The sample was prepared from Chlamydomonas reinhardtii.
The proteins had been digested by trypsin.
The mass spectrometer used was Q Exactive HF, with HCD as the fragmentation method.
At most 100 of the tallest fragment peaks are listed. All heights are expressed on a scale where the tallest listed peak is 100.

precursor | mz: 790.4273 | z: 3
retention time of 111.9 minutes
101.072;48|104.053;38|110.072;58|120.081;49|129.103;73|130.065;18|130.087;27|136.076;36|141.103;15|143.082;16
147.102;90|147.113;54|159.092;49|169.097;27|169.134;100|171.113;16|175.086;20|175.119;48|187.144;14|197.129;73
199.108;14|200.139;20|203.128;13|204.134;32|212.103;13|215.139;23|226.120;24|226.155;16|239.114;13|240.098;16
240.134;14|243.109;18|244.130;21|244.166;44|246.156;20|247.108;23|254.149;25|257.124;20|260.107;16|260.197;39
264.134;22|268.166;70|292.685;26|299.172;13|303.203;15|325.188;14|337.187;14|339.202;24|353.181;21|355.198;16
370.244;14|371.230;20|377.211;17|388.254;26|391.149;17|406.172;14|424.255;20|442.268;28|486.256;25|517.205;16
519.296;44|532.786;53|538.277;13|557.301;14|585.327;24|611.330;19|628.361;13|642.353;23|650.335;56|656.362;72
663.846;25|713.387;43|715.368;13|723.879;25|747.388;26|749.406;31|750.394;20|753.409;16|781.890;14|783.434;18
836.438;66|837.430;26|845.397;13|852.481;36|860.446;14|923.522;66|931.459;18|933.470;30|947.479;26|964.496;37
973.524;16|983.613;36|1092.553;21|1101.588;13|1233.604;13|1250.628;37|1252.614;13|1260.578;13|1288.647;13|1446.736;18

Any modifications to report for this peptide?
The answer is no.

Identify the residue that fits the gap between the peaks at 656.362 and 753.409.
Gap 97.047: proline (P), residue mass 97.053.

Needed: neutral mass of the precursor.
2368.260 Da, which is the difference m/z − 1.00728 multiplied by 3.

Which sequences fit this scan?
#1 DKELVAPVAPVGTQQSVMMQIK 99%

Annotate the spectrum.
y1 147.113; y2 260.197; y3 388.254; y4 519.296; y5 650.335; y6 749.406; y7 836.438; y8 964.496; y9 1092.553; y11 1250.628; y13 1446.736; y13 2+ 723.879; b2 244.130; b4 486.256; b5 585.327; b6 656.362; b7 753.409; b7 2+ 377.211; b8 852.481; b9 923.522; y1-H2O 129.103; y1-NH3 130.087; y3-H2O 370.244; y3-NH3 371.230; y8-NH3 947.479; y11-NH3 1233.604; y13-NH3 2+ 715.368; y14-H2O 2+ 750.394; b2-H2O 226.120; PVG internal 254.149; VAP internal 268.166; APVG internal 325.188; APVA internal 339.202; PVGT internal 355.198; MMQ internal 391.149; Q immonium 101.072; M immonium 104.053

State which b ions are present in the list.
b2, b4, b5, b6, b7, b8 and b9.

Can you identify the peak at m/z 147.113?
The peak at m/z 147.113 belongs to y1, i.e. the last residue (K), charge 1+.

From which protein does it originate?
Calponin-homology (CH) domain-containing protein (CHLRE_17g704300v5, A0A2K3CP55), residues 868 to 889.